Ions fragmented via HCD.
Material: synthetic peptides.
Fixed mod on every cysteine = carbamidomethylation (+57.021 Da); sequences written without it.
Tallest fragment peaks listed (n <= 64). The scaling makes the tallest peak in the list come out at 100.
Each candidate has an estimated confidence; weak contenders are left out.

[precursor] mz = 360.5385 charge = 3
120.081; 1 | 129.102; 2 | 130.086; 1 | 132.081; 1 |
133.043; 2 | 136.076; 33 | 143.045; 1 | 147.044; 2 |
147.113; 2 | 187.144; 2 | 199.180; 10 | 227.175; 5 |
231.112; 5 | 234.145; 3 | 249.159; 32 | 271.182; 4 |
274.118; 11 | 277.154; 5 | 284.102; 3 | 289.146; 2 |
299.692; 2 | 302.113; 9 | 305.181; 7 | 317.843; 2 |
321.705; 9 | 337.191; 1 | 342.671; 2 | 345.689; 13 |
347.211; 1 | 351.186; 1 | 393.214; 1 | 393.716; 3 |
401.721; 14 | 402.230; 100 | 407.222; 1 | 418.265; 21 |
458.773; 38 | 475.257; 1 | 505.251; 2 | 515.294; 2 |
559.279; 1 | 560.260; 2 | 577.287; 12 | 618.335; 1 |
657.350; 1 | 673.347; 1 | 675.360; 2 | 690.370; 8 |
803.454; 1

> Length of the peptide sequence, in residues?
It has 8 residues.

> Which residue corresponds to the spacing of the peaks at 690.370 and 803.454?
The residue mass of leucine or isoleucine (L/I) is 113.084, which matches the gap of 113.084.

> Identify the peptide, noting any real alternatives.
YILLCRNK
Conf.: 0.99
Close rivals: n/a

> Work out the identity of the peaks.
147.113 y(1) | 577.287 y(4) | 289.146 y(4)++ | 690.370 y(5) | 345.689 y(5)++ | 803.454 y(6) | 402.230 y(6)++ | 458.773 y(7)++ | 277.154 b(2) | 129.102 y(1)-H2O | 130.086 y(1)-NH3 | 559.279 y(4)-H2O | 560.260 y(4)-NH3 | 673.347 y(5)-NH3 | 393.716 y(6)-NH3++ | 401.721 b(6)-NH3++ | 249.159 a(2) | 199.180 int(IL-CO) | 227.175 int(IL) | 133.043 C(cam) immonium | 136.076 Y immonium

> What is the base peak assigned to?
At m/z 402.230 the ion is y(6)++, which denotes the last 6 residues (LLCRNK), charge 2+.

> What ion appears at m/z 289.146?
The signal at m/z 289.146 corresponds to y(4)++, namely the last 4 residues (CRNK), charge 2+.